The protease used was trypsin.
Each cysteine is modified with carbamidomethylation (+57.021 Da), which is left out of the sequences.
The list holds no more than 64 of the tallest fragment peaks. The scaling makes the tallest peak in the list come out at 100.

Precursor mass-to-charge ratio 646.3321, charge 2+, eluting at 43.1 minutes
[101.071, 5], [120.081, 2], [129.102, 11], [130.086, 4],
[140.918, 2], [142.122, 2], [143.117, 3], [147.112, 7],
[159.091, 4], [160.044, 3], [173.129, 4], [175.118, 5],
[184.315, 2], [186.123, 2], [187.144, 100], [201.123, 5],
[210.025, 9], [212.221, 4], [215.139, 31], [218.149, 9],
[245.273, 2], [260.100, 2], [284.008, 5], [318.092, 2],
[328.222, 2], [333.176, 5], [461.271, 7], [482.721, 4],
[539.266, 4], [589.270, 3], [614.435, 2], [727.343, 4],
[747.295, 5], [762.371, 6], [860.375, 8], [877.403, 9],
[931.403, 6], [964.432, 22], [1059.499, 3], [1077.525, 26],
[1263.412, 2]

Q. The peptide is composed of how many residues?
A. The peptide has 11 residues.

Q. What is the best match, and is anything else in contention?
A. TILSDDWKDAK 99%

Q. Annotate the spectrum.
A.
147.112 → y1
218.149 → y2
333.176 → y3
461.271 → y4
762.371 → y6
877.403 → y7
964.432 → y8
482.721 → y8²⁺
1077.525 → y9
539.266 → y9²⁺
215.139 → b2
328.222 → b3
129.102 → y1-H2O
130.086 → y1-NH3
201.123 → y2-NH3
860.375 → y7-NH3
1059.499 → y9-H2O
187.144 → a2
318.092 → int SDD
159.091 → imm(W)

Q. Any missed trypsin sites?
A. Missed cleavage count: 1; located after K8.

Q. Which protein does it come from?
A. Contactin-1 (Cntn1, P12960, Mus musculus), residues 645 to 655; number of other genes with the same peptide: 1.

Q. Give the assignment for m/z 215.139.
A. At m/z 215.139: b2, corresponding to the first 2 residues (TI), charge 1+.